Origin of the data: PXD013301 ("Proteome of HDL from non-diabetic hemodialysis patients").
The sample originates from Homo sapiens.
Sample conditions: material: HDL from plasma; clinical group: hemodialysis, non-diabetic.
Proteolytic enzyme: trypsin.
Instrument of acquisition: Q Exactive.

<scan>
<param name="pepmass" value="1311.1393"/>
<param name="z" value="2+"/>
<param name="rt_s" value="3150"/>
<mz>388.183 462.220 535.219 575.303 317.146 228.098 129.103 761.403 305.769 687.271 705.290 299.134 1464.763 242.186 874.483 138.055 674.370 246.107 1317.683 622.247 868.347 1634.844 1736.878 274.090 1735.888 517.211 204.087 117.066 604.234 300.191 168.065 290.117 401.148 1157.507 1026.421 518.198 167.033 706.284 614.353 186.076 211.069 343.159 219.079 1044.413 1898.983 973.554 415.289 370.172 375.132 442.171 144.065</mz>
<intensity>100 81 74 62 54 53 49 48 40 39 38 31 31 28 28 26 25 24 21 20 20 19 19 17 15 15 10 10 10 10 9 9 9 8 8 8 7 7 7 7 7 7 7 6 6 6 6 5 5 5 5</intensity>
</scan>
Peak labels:
a1 117.066
int(AM(ox)) 219.079
b2-H2O 228.098
int(LK) 242.186
b2 246.107
int(AAM(ox)) 290.117
b3-H2O 299.134
int(VLS) 300.191
b3 317.146
int(DQV) 343.159
b4-H2O 370.172
b4 388.183
y4 462.220
b5-H2O 517.211
b5 535.219
y5 575.303
b6-H2O 604.234
b6 622.247
y6 674.370
b7-H2O 705.290
y7 761.403
b8-H2O 868.347
y8 874.483
y9 973.554
b10-H2O 1026.421
b10 1044.413
b11 1157.507
y12 1317.683
y13 1464.763
y15 1634.844
y16 1735.888
y16 isotope 1736.878
y17 1898.983
First choice: (cam)-STAAM(ox)STYTGIFTDQVLSVLKGEE, fair
Neutral mass: 2620.264 Da